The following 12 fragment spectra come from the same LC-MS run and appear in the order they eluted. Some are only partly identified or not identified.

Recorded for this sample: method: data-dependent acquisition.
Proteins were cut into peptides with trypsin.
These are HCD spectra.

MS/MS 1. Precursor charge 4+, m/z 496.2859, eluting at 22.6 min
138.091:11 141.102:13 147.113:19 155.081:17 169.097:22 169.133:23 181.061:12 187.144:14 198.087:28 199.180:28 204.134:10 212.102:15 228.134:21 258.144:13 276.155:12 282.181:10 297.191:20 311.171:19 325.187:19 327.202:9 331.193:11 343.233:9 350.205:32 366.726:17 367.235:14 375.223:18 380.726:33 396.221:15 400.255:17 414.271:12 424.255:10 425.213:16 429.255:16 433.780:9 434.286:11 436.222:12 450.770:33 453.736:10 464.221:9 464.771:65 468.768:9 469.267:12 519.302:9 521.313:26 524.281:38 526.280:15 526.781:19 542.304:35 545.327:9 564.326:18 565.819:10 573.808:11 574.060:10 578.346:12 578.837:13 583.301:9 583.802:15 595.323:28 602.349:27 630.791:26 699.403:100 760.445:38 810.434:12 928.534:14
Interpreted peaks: 147.11 -> y1, 212.10 -> internal-PGG, 228.13 -> internal-GGI, 258.14 -> y2-H2O, 276.16 -> y2, 282.18 -> internal-PAL, 325.19 -> internal-PGGI, 327.20 -> internal-GGIV, 331.19 -> b5^2, 350.21 -> y7^2, 375.22 -> y3, 380.73 -> b6^2, 396.22 -> internal-PALN, 424.26 -> internal-PGGIV, 429.26 -> b7^2, 464.77 -> b8^2, 521.31 -> b9^2, 524.28 -> internal-PALNQ, 545.33 -> y5, 564.33 -> b4, 602.35 -> y6, 699.40 -> y7, 760.45 -> b6, 810.43 -> y8-NH3, 928.53 -> b8
Sequence: K(+42.01)HQKPVPALNQPGGIVEK
Probability: 50%
Close rivals: KHQK(+42.01)PVPALNQPGGIVEK (35%); another sequence or form (15%)
The fragments leave the site open.

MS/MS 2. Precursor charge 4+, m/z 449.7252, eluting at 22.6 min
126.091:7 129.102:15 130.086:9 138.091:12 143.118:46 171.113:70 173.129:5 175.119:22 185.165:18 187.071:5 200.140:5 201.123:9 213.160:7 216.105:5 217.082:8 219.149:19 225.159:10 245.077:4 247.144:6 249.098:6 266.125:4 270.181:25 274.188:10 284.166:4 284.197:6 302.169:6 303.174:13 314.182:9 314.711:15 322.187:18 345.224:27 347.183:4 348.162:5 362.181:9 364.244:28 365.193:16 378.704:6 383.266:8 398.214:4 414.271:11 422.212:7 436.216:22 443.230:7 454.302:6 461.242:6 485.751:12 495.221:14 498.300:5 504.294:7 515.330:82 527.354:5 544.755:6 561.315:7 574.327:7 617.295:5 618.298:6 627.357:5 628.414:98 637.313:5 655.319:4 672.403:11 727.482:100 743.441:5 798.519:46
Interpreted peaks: 129.10 -> y1-H2O, 130.09 -> y1-NH3, 249.10 -> b2-NH3, 266.13 -> b2, 347.18 -> b3-H2O, 348.16 -> b3-NH3, 365.19 -> b3, 398.21 -> y3, 495.22 -> y8^2, 544.76 -> y9^2, 561.32 -> b5
Sequence: QHVPVFVTDEM(+15.99)VGH(+57.02)K
Probability: 30%
Close rivals: another sequence or form (70%)

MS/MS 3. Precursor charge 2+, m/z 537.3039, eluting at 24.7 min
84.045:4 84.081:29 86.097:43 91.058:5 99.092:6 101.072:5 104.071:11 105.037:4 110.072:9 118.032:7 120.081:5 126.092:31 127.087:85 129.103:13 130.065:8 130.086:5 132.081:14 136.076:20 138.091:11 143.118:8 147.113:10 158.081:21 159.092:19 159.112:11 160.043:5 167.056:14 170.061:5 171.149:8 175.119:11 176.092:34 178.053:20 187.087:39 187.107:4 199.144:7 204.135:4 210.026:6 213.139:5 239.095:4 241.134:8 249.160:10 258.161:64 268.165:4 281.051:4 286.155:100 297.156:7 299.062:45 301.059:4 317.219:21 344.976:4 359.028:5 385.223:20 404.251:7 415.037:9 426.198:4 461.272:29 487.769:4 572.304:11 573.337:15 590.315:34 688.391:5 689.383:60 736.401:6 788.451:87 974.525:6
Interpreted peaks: 84.05 -> imm. E-H2O, 84.08 -> imm. K-NH3, 126.09 -> imm. K(ac)-NH3, 129.10 -> y1-H2O, 130.09 -> y1-NH3, 143.12 -> imm. K(ac), 147.11 -> y1, 159.09 -> imm. W, 171.15 -> internal-VV-CO, 199.14 -> internal-VV, 258.16 -> a2, 286.16 -> b2, 317.22 -> y2, 385.22 -> b3, 404.25 -> y3, 461.27 -> y4, 487.77 -> y8^2, 572.30 -> y5-H2O, 590.32 -> y5, 689.38 -> y6, 788.45 -> y7, 974.53 -> y8
Sequence: VWVVEGSK(+42.01)K
Probability: 90%
Calculated monoisotopic mass: 1072.5917 Da
Backbone bonds with an ion: 8 of 8

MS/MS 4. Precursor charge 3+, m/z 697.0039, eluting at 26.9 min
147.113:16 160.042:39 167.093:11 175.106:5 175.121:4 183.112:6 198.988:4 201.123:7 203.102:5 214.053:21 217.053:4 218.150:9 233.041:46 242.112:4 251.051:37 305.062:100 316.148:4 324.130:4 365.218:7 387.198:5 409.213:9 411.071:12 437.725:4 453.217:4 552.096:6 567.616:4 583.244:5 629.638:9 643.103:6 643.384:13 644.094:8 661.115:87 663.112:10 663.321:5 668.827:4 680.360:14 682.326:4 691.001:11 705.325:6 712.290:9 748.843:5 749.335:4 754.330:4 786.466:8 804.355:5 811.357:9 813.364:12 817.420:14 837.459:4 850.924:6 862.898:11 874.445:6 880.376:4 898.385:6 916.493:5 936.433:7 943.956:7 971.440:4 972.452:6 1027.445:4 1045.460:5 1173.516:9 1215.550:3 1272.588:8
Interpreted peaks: 147.11 -> y1, 175.11 -> a2, 183.11 -> y3^2, 201.12 -> y2-NH3, 203.10 -> b2, 218.15 -> y2, 242.11 -> b3-H2O, 316.15 -> internal-EVS, 365.22 -> y3, 409.21 -> y7^2, 583.24 -> b5, 629.64 -> y16^3, 663.32 -> y17^3, 680.36 -> y6, 691.00 -> precursor-H2O^3, 705.33 -> b12^2, 712.29 -> b6, 748.84 -> b13^2, 804.36 -> b14-H2O^2, 811.36 -> b7, 813.36 -> b14^2, 817.42 -> y7, 850.92 -> y14^2, 862.90 -> b15^2, 880.38 -> b8-H2O, 898.39 -> b8, 916.49 -> y8, 936.43 -> b16^2, 943.96 -> y16^2, 1027.45 -> b9-H2O, 1045.46 -> b9, 1173.52 -> b10, 1272.59 -> b11
Sequence: TTGEH(+57.02)EVSFQVHSEVFAK
Probability: 70%
Close rivals: another sequence or form (30%)

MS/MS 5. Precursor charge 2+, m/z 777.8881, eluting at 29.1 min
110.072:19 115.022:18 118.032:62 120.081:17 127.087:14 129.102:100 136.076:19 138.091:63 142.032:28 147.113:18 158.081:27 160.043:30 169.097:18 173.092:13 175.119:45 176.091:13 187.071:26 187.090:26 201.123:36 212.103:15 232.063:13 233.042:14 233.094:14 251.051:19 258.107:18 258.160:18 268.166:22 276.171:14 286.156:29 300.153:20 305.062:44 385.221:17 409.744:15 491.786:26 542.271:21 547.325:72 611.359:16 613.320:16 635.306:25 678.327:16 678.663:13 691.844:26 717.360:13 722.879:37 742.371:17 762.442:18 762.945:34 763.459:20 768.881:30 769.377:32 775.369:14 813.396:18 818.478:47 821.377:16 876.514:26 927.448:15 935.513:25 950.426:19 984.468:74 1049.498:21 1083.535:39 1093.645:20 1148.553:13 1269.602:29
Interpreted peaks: 110.07 -> imm. H, 173.09 -> b2, 175.12 -> y1, 268.17 -> b3-H2O, 300.15 -> internal-LGE, 542.27 -> y9^2, 613.32 -> y4, 635.31 -> y11^2, 691.84 -> y12^2, 742.37 -> b8, 768.88 -> precursor-H2O^2, 769.38 -> precursor-NH3^2, 927.45 -> y7, 984.47 -> y8, 1083.54 -> y9, 1269.60 -> y11
Sequence: ATLGEVGNAEH(+57.02)MLR
Probability: 55%
Close rivals: ATLGEVGNAEHM(+57.02)LR (15%); another sequence or form (30%)
The fragments leave the site open.

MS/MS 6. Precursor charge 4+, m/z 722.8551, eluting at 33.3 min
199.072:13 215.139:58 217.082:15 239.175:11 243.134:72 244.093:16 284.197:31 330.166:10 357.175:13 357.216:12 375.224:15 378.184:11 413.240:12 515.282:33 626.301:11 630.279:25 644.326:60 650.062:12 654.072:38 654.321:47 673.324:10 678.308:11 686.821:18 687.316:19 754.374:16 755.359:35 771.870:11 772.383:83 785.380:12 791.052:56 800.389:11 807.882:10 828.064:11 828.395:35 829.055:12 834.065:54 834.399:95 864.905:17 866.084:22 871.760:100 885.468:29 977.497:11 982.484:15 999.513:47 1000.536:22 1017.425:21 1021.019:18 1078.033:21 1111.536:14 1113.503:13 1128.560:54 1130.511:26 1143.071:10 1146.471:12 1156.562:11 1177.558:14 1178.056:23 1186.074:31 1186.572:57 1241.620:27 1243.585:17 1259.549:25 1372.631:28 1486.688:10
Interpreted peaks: no ion series assigned
Sequence: no confident match

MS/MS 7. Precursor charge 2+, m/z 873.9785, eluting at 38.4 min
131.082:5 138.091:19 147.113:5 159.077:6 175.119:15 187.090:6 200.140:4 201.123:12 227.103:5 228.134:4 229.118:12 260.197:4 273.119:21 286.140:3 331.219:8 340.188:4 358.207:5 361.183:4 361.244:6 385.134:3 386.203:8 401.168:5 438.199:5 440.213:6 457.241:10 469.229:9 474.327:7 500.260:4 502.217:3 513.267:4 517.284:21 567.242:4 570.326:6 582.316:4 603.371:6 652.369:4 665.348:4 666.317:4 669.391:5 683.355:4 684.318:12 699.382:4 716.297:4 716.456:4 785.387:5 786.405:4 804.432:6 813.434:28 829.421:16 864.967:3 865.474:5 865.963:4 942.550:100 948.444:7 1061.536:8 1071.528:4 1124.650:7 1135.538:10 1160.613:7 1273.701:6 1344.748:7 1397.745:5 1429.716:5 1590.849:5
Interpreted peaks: 131.08 -> a2, 159.08 -> b2, 175.12 -> y1, 273.12 -> b3, 331.22 -> y2, 358.21 -> a4, 386.20 -> b4, 440.21 -> b5-NH3, 457.24 -> b5, 500.26 -> y4-NH3, 517.28 -> y4, 570.33 -> b6, 652.37 -> b7-NH3, 669.39 -> b7, 785.39 -> y6-NH3, 864.97 -> precursor-H2O^2, 865.47 -> precursor-H2O^2 isotope, 948.44 -> y7-NH3, 1061.54 -> y8-NH3, 1160.61 -> y9-NH3, 1273.70 -> y10-NH3
Sequence: SANIALVLYK(+42.01)DGERR
Probability: 90%
Calculated monoisotopic mass: 1745.9424 Da
Backbone bonds with an ion: 9 of 14

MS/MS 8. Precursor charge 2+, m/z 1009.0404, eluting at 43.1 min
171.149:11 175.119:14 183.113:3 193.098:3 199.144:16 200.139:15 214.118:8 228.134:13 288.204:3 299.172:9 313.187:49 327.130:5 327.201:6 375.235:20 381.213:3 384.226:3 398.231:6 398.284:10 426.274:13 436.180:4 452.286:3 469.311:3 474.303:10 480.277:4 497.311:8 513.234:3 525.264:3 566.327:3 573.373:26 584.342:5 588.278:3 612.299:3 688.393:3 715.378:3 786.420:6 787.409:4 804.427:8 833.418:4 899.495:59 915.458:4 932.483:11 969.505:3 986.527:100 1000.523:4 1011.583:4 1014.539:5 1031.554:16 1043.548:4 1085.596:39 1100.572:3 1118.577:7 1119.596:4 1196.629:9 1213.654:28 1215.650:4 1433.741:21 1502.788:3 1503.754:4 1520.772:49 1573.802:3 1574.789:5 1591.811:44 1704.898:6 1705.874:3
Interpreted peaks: no ion series assigned
Sequence: unknown

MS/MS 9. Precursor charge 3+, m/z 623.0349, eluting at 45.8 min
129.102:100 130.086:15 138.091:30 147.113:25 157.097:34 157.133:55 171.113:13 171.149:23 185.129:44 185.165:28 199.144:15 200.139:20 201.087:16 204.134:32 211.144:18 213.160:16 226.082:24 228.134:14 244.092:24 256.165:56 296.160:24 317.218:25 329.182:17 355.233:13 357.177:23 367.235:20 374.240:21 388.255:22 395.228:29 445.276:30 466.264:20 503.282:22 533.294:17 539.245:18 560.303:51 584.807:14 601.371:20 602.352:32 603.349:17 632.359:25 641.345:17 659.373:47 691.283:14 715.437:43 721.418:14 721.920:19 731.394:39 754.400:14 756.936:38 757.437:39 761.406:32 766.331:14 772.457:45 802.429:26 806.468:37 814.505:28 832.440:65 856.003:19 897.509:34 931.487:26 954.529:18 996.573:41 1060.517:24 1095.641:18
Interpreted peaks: no ion series assigned
Sequence: unassigned

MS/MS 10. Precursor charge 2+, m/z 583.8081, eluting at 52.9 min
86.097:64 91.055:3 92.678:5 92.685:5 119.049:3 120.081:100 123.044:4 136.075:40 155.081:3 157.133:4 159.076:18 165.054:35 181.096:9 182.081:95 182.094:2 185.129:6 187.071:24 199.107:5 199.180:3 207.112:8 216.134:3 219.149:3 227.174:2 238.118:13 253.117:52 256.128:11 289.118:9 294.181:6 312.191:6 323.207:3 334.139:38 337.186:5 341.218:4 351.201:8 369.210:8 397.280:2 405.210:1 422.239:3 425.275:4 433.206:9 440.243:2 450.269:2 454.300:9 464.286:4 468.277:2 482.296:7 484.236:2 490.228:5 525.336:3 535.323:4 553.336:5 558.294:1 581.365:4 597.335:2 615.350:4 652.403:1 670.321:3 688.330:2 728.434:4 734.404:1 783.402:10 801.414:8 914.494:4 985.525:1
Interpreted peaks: 86.10 -> imm. L/I, 120.08 -> imm. F, 136.08 -> imm. Y, 155.08 -> internal-GP, 157.13 -> internal-IA-CO, 159.08 -> a2, 181.10 -> internal-PT-H2O, 182.08 -> y1, 185.13 -> internal-IA, 187.07 -> b2, 199.11 -> internal-PT, 199.18 -> internal-LI-CO, 227.17 -> internal-LI, 238.12 -> internal-GPT-H2O, 253.12 -> y2, 256.13 -> internal-GPT, 294.18 -> internal-PTL-H2O, 312.19 -> internal-PTL, 334.14 -> b3, 369.21 -> internal-GPTL, 405.21 -> a4, 425.28 -> internal-PTLI, 433.21 -> b4, 490.23 -> b5, 670.32 -> b7-H2O, 688.33 -> b7, 734.40 -> y7, 783.40 -> b8-H2O, 801.41 -> b8, 914.49 -> b9, 985.53 -> b10
Sequence: DAFVGPTLIAY
Probability: 99%
Calculated monoisotopic mass: 1165.6019 Da
Backbone bonds with an ion: 8 of 10

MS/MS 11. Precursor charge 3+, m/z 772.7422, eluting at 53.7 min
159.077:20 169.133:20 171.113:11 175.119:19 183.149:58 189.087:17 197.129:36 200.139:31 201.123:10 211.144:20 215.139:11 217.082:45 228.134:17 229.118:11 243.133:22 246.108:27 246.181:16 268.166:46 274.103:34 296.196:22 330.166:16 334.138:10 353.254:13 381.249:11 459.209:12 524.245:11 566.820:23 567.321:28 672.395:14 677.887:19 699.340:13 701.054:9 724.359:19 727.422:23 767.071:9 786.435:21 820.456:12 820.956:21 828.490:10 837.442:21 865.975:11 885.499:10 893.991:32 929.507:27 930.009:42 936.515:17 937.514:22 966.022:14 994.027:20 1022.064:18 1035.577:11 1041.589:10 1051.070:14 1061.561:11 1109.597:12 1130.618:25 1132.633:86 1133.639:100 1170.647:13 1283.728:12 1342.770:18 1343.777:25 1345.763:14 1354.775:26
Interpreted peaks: 189.09 -> a2, 217.08 -> b2, 246.18 -> y2, 330.17 -> b3, 459.21 -> b4, 672.40 -> y6, 677.89 -> y12^2, 727.42 -> y13^2, 767.07 -> precursor-NH3^3, 820.46 -> y14^2, 820.96 -> y14^2 isotope, 828.49 -> y7, 893.99 -> y15^2, 929.51 -> y16^2, 930.01 -> y16^2 isotope, 994.03 -> y17^2, 1170.65 -> y10, 1283.73 -> y11, 1354.78 -> y12
Sequence: SELEAFE(+57.02)VALENVRPTVEVK
Probability: 75%
Close rivals: another sequence or form (25%)

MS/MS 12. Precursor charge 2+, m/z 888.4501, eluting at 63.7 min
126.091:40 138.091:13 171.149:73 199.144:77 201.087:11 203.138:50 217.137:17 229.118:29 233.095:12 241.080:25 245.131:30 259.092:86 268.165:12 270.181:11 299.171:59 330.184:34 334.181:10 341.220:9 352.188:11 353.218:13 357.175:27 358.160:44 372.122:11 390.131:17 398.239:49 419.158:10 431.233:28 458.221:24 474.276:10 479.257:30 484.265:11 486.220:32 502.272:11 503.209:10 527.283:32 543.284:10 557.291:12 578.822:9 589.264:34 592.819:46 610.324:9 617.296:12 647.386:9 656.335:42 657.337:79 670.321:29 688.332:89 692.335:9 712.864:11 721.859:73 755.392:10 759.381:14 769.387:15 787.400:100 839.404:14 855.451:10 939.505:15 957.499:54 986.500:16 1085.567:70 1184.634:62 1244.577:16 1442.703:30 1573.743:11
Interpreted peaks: 126.09 -> imm. K(ac)-NH3, 171.15 -> a2, 199.14 -> b2, 203.14 -> y2, 217.14 -> internal-ML-CO, 229.12 -> internal-VE, 233.10 -> internal-MT, 241.08 -> internal-EE-H2O, 245.13 -> internal-ML, 259.09 -> internal-EE, 270.18 -> internal-VK(+42.01), 299.17 -> internal-K(+42.01)Q, 330.18 -> b3, 334.18 -> y3, 341.22 -> internal-AVK(+42.01), 357.18 -> internal-QVE, 358.16 -> internal-VEE, 372.12 -> internal-EEM-H2O, 390.13 -> internal-EEM, 398.24 -> internal-VK(+42.01)Q, 419.16 -> internal-MTAD, 431.23 -> b4, 474.28 -> a5, 479.26 -> b9^2, 484.27 -> b5-H2O, 486.22 -> internal-QVEE, 502.27 -> b5, 527.28 -> internal-K(+42.01)QVE, 543.28 -> b10^2, 592.82 -> b11^2, 617.30 -> b6, 657.34 -> b12^2, 670.32 -> b7-H2O, 688.33 -> b7, 712.86 -> b13-H2O^2, 721.86 -> b13^2, 769.39 -> b8-H2O, 787.40 -> b8, 939.51 -> b9-H2O, 957.50 -> b9, 1085.57 -> b10, 1184.63 -> b11, 1442.70 -> b13, 1573.74 -> b14
Sequence: VVMTADAVK(+42.01)QVEEMLA
Probability: 90%
Calculated monoisotopic mass: 1774.8845 Da
Backbone bonds with an ion: 13 of 15